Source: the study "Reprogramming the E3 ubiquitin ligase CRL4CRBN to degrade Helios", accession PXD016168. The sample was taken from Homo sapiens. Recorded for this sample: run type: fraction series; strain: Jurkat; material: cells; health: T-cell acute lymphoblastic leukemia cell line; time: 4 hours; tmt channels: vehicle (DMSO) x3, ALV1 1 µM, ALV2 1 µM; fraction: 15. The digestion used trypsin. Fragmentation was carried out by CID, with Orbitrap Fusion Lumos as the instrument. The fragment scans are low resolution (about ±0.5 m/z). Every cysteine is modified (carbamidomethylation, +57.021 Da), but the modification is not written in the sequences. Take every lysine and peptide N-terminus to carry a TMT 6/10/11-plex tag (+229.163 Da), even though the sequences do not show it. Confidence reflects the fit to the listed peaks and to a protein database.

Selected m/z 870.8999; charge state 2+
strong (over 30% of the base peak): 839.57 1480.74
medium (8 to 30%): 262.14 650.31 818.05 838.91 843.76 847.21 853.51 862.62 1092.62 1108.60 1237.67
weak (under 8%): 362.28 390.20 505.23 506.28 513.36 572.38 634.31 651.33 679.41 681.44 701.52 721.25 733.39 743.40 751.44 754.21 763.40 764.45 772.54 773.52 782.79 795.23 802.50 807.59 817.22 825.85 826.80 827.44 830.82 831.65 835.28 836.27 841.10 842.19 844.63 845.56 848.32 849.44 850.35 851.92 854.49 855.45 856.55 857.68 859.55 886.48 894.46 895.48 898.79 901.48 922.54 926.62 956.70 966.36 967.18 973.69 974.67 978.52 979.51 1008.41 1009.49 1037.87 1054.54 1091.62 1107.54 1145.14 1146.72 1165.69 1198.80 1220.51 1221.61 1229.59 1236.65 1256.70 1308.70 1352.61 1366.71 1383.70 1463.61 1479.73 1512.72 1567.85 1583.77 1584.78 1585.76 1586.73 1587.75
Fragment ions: y2 +SR 262.14, y5 +AGD 505.23, y6 +E 634.31, y8 +NV 847.21, y10 +IM 1091.62, y11 +E 1220.51, b1 +C 390.20, b3 +ME 650.31, b4 +I 763.40, b5 +M 894.46, b6 +N 1008.41, b7 +V 1107.54, b8 +E 1236.65, b11 +AGD 1479.73, a1 362.28, p-NH3^2+ 862.62, y5 iso1 506.28, b3 iso1 651.33, y8 iso1 848.32
Candidates, best first:
  CMEIMNVEAGDSR (90%)
PTMs: only the fixed ones
Chemical formula: C66[13C]4H118N19[15N]O25S3
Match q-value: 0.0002
Organism: Homo sapiens
Measured neutral mass: 1739.785 Da
Order not shown by the fragments: A9-D11, S12-R13